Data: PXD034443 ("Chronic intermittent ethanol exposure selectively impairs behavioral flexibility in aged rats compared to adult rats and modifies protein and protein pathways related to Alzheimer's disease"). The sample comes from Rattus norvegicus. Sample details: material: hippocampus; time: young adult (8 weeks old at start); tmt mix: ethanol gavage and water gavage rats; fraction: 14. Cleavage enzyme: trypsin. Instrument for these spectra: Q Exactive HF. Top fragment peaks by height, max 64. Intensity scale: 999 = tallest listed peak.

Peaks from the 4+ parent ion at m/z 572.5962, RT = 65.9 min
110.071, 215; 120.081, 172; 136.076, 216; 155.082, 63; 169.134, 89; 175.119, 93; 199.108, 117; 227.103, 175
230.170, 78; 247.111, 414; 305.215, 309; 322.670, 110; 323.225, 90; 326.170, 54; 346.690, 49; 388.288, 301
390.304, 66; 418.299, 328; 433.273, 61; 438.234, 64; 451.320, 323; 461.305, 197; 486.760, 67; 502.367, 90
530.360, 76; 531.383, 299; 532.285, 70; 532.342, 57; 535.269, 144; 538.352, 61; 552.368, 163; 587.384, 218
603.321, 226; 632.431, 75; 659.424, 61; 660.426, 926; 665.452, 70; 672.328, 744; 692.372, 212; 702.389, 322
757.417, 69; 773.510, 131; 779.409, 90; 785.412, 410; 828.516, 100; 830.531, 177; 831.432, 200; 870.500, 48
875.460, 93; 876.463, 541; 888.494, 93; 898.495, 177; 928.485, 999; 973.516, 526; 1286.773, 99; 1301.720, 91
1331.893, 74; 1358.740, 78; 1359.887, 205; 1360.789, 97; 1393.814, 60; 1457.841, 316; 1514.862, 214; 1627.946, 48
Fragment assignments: 175.12: y1 +R | 532.29: y4 +QQT | 603.32: y5 +A | 702.39: y6 +V | 831.43: y7 +E | 928.49: y8 +P | 1360.79: y9 +K[TMTpro] | 1457.84: y10 +P | 1514.86: y11 +G | 1627.95: y12 +L | 418.30: b1 +[TMTpro]-L | 531.38: b2 +L | 660.43: b3 +E | 773.51: b4 +L | 830.53: b5 +G | 1359.89: b7 +PK[TMTpro] | 390.30: a1 | 632.43: a3 | 1331.89: a7 | 326.17: int PEV | 587.38: int GPK[TMTpro] | 305.22: tag ion
Peptide call: [TMTpro]-LLELGPK[TMTpro]PEVAQQTR - 0.99
Mods: a TMTpro tag on the N-terminus and a TMTpro tag on K7; Chemical formula: C90[13C]14H177N23[15N]4O29; Calculated monoisotopic mass: 2286.3557 Da; Precursor error: +0.0 ppm; Intensity explained: 44%; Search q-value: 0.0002; Organism: Rattus norvegicus; Residues whose order the peaks leave open: Q12-T14